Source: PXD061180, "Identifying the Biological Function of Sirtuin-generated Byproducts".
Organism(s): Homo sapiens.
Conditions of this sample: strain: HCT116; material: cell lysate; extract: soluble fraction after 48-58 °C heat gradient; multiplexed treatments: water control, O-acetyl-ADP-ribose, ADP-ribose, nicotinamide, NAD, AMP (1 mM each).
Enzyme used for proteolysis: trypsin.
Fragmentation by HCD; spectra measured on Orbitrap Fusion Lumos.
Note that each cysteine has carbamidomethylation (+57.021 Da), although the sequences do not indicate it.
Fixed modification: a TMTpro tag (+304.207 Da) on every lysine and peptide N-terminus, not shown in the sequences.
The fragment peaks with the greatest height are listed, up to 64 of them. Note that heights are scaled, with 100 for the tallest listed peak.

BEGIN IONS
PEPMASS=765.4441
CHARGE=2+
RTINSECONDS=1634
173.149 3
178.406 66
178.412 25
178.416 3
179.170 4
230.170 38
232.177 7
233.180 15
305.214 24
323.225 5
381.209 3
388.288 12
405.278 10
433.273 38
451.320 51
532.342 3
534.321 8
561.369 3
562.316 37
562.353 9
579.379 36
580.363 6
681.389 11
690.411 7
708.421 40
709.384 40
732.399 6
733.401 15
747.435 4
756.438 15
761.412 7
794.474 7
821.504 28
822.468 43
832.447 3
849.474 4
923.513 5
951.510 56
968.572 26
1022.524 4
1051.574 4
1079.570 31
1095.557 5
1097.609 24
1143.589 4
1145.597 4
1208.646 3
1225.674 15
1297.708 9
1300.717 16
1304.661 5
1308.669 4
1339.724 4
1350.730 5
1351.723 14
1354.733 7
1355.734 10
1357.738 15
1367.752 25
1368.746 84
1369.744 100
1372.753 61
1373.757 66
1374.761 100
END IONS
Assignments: {"305.214": "intact tag", "405.278": "a1", "433.273": "b1", "451.320": "y1", "534.321": "a2", "561.369": "y2-H2O", "562.316": "b2", "562.353": "y2-NH3", "579.379": "y2", "681.389": "a3", "690.411": "y3-H2O", "708.421": "y3", "709.384": "b3", "756.438": "parent-H2O++", "794.474": "a4", "821.504": "y4", "822.468": "b4", "923.513": "a5", "951.510": "b5", "968.572": "y5", "1051.574": "a6", "1079.570": "b6", "1097.609": "y6"}
Proposed peptides:
#1 QEFLEQK - 99%
Monoisotopic mass: 1528.8746 Da | Error: -0.6 ppm | Explained intensity: 41% | Cleavages seen: 6 of 6 | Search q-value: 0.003 | Protein match: Charged multivesicular body protein 4a (CHMP4A, Q9BY43) | Position in protein: 37-43 | Organism: Homo sapiens | Precursor neutral mass: 1528.874 Da | Residues whose order the peaks leave open: none